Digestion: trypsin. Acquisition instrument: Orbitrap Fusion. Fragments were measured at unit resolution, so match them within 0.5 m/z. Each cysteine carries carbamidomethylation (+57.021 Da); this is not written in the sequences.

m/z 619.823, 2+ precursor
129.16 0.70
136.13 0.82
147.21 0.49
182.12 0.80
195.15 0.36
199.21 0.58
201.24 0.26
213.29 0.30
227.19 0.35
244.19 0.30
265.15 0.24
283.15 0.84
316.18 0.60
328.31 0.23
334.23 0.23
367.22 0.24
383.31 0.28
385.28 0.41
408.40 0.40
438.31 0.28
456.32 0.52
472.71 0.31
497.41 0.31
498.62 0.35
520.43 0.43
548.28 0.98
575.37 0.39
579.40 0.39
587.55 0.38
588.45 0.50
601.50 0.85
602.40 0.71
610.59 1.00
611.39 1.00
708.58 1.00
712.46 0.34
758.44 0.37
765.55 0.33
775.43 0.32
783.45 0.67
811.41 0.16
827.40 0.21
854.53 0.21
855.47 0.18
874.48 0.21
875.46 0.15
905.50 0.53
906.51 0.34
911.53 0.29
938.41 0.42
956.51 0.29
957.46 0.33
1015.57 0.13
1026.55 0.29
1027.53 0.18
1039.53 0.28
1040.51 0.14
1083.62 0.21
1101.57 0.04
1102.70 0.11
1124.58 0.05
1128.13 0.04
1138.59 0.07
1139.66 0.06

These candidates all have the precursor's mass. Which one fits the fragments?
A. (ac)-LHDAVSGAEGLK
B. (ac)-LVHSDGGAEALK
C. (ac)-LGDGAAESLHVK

C, namely (ac)-LGDGAAESLHVK.

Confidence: 0.90
Peaks accounted for: 147.21 y1; 383.31 y3; 712.46 y6; 783.45 y7; 854.53 y8; 911.53 y9; 1026.55 y10; 1083.62 y11; 213.29 b2; 328.31 b3; 385.28 b4; 456.32 b5; 129.16 y1-H2O; 195.15 b2-H2O; 367.22 b4-H2O; 438.31 b5-H2O; 1027.53 y10 13C